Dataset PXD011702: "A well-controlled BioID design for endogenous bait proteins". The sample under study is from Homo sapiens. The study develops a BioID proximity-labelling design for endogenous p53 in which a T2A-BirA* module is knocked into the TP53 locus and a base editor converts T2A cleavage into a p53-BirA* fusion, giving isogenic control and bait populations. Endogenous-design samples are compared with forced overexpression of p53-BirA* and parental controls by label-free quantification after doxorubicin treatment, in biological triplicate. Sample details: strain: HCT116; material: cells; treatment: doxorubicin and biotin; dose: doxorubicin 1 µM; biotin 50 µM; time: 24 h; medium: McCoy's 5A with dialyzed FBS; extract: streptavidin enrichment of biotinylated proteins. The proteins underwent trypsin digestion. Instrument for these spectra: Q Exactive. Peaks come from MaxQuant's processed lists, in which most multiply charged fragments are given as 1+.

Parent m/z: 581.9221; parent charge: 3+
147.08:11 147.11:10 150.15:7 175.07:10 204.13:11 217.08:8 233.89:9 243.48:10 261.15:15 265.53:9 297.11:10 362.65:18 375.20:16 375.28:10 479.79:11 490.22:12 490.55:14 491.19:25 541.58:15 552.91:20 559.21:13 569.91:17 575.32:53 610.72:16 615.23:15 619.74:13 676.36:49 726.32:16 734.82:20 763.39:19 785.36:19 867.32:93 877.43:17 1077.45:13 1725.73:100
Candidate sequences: {"SSTHSDHDNSTSLNGGK": 0.99}
PTMs: none | Elemental formula: C67H106N24O31 | Calculated monoisotopic mass: 1742.7456 Da | Mass error: -0.6 ppm | Intensity explained: 60% | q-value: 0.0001 | Source protein: KAT8 regulatory NSL complex subunit 1 (KANSL1, Q7Z3B3) | Protein positions: 164-180 | Protein's organism: Homo sapiens | Order not fixed by the main ion series: H4-D6, H7-D8, S12-L13
What each peak is:
- a2, 147.08
- y1, 147.11
- b2, 175.07
- y2, 204.13
- y3, 261.15
- y4, 375.20
- b9^2, 491.19
- y16^3, 552.91
- y6, 575.32
- b6, 615.23
- b12-H2O^2, 619.74
- y7, 676.36
- y14-NH3^2, 726.32
- y14^2, 734.82
- y8, 763.39
- y15^2, 785.36
- b8, 867.32
- y9, 877.43